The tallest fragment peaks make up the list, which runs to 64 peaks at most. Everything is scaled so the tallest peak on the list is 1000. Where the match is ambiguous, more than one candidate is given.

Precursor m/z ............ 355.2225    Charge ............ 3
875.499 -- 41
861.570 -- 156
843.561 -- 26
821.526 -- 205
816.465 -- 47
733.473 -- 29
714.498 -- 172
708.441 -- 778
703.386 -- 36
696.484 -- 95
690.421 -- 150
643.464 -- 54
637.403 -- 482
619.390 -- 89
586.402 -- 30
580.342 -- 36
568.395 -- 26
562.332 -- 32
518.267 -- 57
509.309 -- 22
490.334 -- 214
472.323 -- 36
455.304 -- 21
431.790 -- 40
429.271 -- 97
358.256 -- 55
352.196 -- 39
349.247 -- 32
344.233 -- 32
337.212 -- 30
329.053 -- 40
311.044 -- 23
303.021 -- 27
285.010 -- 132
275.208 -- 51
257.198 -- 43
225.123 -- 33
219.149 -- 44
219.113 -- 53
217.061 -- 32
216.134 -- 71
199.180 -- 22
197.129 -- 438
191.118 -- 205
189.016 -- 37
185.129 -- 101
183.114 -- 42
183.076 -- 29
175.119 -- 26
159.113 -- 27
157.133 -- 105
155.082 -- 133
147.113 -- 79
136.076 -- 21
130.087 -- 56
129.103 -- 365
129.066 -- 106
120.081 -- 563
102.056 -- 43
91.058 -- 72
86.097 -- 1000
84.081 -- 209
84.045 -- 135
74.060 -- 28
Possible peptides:
* EIIAFSKKK 99%
Chemical formula: C50H86N12O13; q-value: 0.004; Source protein: Septin-10 (SEPTIN10, Q9P0V9); Taxon: Homo sapiens; Precursor neutral mass: 1062.646 Da; Residues whose order the peaks leave open: E1-I2, S6-K7
Assignments: 147.113 is y1, 74.060 is y1 2+, 275.208 is y2, 490.334 is y4, 637.403 is y5, 708.441 is y6, 821.526 is y7, 129.103 is y1-H2O, 130.087 is y1-NH3, 257.198 is y2-H2O, 472.323 is y4-H2O, 619.390 is y5-H2O, 225.123 is b2-H2O, 102.056 is a1, 157.133 is internal IA-CO, 185.129 is internal IA, 191.118 is internal AF-CO, 216.134 is internal SK, 219.113 is internal AF, 84.045 is imm(E-H2O), 84.081 is imm(K-NH3), 86.097 is imm(L/I), 120.081 is imm(F)

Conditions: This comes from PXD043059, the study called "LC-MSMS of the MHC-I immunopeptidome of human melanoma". The sample originates from Homo sapiens. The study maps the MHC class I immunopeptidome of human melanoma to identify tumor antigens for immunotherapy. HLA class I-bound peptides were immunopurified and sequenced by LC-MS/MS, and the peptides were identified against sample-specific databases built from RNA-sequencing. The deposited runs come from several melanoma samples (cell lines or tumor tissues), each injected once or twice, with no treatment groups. The sample: extract: MHC class I immunoprecipitated peptides. The analysis was done without digesting the sample with a protease. These spectra were measured on orbitrap.